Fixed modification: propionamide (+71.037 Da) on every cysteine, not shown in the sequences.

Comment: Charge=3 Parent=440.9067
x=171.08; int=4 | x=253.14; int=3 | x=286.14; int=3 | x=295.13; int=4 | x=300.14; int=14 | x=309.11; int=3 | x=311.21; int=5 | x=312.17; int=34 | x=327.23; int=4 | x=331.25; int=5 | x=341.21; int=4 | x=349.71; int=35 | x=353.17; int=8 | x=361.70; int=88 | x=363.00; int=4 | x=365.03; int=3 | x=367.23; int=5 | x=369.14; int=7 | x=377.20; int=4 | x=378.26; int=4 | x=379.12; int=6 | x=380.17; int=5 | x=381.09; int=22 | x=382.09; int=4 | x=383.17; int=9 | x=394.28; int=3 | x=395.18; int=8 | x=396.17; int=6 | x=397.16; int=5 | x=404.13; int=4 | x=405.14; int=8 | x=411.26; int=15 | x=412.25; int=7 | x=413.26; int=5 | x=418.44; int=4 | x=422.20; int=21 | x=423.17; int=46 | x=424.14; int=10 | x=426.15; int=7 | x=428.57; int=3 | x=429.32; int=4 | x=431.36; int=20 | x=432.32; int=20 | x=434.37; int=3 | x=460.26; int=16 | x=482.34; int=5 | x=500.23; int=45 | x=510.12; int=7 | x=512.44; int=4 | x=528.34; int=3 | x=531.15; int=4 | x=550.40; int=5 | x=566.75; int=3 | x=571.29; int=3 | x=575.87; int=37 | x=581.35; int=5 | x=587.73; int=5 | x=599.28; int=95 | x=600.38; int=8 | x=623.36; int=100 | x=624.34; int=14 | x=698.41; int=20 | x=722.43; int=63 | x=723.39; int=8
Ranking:
#1 GLEEAVVYEALK, probability 99%
Elemental formula: C60H97N13O20; Theoretical neutral mass: 1319.6973 Da; Precursor mass error: +0.7 ppm; Matched intensity: 69%; Bond coverage: 7 of 11; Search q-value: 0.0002; Stretches of unproven order: G1-L2, E4-A5, A10-K12
Explained peaks: 623.36 y5 | 599.28 b6 | 361.70 y6(2+) | 722.43 y6 | 500.23 b5 | 575.87 y10(2+) | 349.71 b7(2+) | 312.17 y5(2+) | 422.20 b8-H2O(2+) | 698.41 b7 | 431.36 b8(2+) | 460.26 y4 | 411.26 y7(2+) or b4-H2O | 300.14 b3 | 624.34 y5 M+1 | 600.38 b6 M+1 | 723.39 y6 M+1 | 331.25 y3 | 171.08 b2

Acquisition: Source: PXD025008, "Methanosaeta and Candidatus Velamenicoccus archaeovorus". Recorded for this sample: run type: fraction series; organism: Methanosaeta and Candidatus Velamenicoccus archaeovorus (enrichment culture); material: cells; medium: methanogenic medium with limonene as carbon source; extract: 10 000 S pellet (10kS cells); fraction: gel slice 02. Protease: trypsin. Fragmentation by CID; spectra measured on LTQ Orbitrap Velos. MS2 resolution: low (0.5 m/z tolerance).